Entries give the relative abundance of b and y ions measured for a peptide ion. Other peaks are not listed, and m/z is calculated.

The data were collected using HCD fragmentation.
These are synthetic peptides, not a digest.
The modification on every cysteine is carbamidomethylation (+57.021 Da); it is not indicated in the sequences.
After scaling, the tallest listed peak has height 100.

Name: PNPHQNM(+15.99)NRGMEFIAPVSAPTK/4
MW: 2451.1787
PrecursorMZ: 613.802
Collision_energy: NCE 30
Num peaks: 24
147.113 9 y1
212.103 11 b2
248.160 2 y2
345.213 28 y3
350.205 61 y7²⁺
385.724 9 y8²⁺
416.250 6 y4
446.215 2 b4
474.872 11 b12³⁺
475.201 8 b8²⁺
503.282 30 y5
523.894 9 b13³⁺
574.273 2 b5
602.351 15 y6
647.282 2 b11²⁺
699.404 83 y7
711.804 51 b12²⁺
715.351 3 y19³⁺
747.702 3 y20³⁺
769.365 2 b21³⁺
770.441 19 y8
785.338 100 b13²⁺
841.880 29 b14²⁺
877.398 18 b15²⁺

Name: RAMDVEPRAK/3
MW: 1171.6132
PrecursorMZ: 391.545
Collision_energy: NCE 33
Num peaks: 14
147.113 31 y1
218.150 2 y2
228.146 5 b2
236.156 8 y4²⁺
359.186 8 b3
374.251 2 y3
471.304 61 y4
474.213 100 b4
478.243 2 b8²⁺
573.281 20 b5
600.346 6 y5
699.415 2 y6
702.324 2 b6
814.442 2 y7

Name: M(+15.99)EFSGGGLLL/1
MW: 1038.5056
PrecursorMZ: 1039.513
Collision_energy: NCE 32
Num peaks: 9
277.085 26 b2
424.154 57 b3
511.186 25 b4
616.366 10 y7
625.229 10 b6
682.250 30 b7
763.435 44 y8
795.334 100 b8
908.418 76 b9

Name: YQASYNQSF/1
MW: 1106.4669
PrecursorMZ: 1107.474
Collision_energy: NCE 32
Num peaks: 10
166.086 10 y1
253.118 3 y2
292.129 100 b2
363.166 60 b3
381.177 7 y3
450.198 19 b4
495.220 3 y4
613.262 5 b5
727.305 9 b6
855.363 3 b7

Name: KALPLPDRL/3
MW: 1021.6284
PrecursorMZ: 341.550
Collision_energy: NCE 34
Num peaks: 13
132.102 1 y1
200.139 3 b2
205.642 1 b4²⁺
250.645 18 y4²⁺
288.203 27 y2
307.187 1 y5²⁺
313.223 62 b3
403.230 19 y3
410.276 40 b4
500.283 100 y4
523.360 2 b5
613.367 1 y5
710.420 1 y6

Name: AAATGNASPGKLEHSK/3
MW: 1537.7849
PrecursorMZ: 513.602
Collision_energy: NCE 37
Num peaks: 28
143.081 99 b2
147.113 7 y1
214.119 16 b3
234.145 25 y2
315.166 3 b4
371.204 27 y3
399.727 3 y7²⁺
448.253 35 y8²⁺
486.231 3 b6
491.769 20 y9²⁺
500.246 15 y4
527.288 6 y10²⁺
557.268 1 b7
584.309 8 y11²⁺
584.801 5 b13²⁺
612.820 31 y12²⁺
613.330 40 y5
653.331 1 b14²⁺
663.344 28 y13²⁺
698.863 14 y14²⁺
734.381 3 y15²⁺
741.425 6 y6
798.447 17 y7
895.500 100 y8
982.532 30 y9
1053.569 13 y10
1167.612 3 y11
1224.633 5 y12

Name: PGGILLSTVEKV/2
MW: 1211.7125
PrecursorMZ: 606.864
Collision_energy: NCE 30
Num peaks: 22
118.086 2 y1
155.081 28 b2
212.103 54 b3
246.181 46 y2
325.187 100 b4
375.224 24 y3
438.271 67 b5
474.292 10 y4
548.324 2 b11²⁺
551.355 38 b6
575.340 14 y5
638.387 9 b7
662.372 54 y6
739.435 7 b8
775.456 51 y7
838.503 4 b9
888.540 66 y8
967.546 15 b10
1001.624 6 y9
1058.646 19 y10
1095.641 2 b11
1115.667 41 y11

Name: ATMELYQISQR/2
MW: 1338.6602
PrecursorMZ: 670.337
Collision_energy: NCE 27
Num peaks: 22
173.092 11 b2
175.119 9 y1
303.178 8 y2
304.133 5 b3
316.180 1 y5²⁺
390.210 44 y3
397.711 1 y6²⁺
433.175 25 b4
454.253 2 y7²⁺
503.294 32 y4
518.775 1 y8²⁺
546.259 12 b5
584.295 7 y9²⁺
631.352 50 y5
634.819 1 y10²⁺
709.323 5 b6
794.416 100 y6
837.381 3 b7
907.500 53 y7
950.465 4 b8
1036.542 39 y8
1167.583 18 y9

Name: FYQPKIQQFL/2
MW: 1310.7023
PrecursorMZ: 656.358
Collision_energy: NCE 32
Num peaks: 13
132.102 20 y1
279.170 38 y2
311.139 49 b2
389.218 14 b6²⁺
407.229 4 y3
439.198 27 b3
517.277 16 b8²⁺
664.345 5 b5
776.466 6 y6
873.519 100 y7
905.488 22 b7
1001.578 7 y8
1033.547 28 b8

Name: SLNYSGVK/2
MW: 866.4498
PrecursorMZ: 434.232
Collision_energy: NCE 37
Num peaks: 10
147.113 76 y1
201.123 43 b2
246.181 20 y2
303.203 62 y3
315.166 3 b3
390.235 100 y4
553.298 44 y5
565.262 9 b5
667.341 92 y6
780.425 5 y7

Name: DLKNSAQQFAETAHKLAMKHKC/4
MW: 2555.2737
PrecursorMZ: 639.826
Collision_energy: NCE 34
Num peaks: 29
179.048 100 y1
229.118 11 b2
307.143 32 y2
315.166 3 b6²⁺
357.213 1 b3
379.196 6 b7²⁺
442.237 2 y11³⁺
443.225 3 b8²⁺
444.202 9 y3
471.256 2 b4
485.252 3 y12³⁺
508.281 1 y8²⁺
508.931 1 y13³⁺
558.288 7 b5
576.810 5 y9²⁺
594.976 3 b16³⁺
612.329 7 y10²⁺
629.325 9 b6
662.852 5 y11²⁺
667.323 1 b12²⁺
727.374 8 y12²⁺
757.384 10 b7
762.892 16 y13²⁺
836.427 9 y14²⁺
885.442 4 b8
887.459 4 y7
891.960 4 b16²⁺
900.456 4 y15²⁺
1015.554 2 y8

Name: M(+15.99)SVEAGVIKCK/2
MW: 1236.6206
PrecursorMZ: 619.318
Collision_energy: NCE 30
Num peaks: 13
147.113 53 y1
235.075 62 b2
307.143 54 y2
334.143 76 b3
435.238 31 y3
463.186 9 b4
502.284 10 y9²⁺
548.323 35 y4
704.412 54 y6
775.449 59 y7
904.492 100 y8
1003.560 37 y9
1090.593 13 y10